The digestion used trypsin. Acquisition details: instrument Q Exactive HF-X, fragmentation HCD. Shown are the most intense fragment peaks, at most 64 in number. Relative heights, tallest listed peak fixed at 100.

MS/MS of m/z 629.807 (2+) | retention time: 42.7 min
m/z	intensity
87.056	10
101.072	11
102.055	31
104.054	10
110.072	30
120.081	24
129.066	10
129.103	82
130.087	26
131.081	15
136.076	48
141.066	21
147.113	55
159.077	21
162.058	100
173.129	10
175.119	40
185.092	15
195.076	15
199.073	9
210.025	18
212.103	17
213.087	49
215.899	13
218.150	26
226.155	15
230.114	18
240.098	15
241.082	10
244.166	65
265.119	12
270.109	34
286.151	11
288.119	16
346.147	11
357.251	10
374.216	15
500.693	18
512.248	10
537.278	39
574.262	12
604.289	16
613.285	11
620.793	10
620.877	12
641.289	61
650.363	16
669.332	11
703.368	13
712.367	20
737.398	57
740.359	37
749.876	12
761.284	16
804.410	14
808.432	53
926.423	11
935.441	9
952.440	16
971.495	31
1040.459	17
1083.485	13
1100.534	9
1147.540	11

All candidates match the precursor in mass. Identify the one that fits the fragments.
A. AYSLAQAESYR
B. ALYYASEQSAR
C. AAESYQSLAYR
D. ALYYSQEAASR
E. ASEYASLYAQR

ASEYASLYAQR (E). Matched fragment ions of the b and y series: 1 for A, 3 for B, 2 for C, 2 for D and 10 for E.

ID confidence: almost certain
Fragment matches: 101.072 Imm-Q, 102.055 Imm-E, 131.081 a2, 136.076 Imm-Y, 141.066 b2-18, 159.077 b2, 175.119 y1, 270.109 b3-18, 286.151 y2-17, 288.119 b3, 374.216 y3, 537.278 y4, 650.363 y5, 737.398 y6, 808.432 y7, 971.495 y8, 1100.534 y9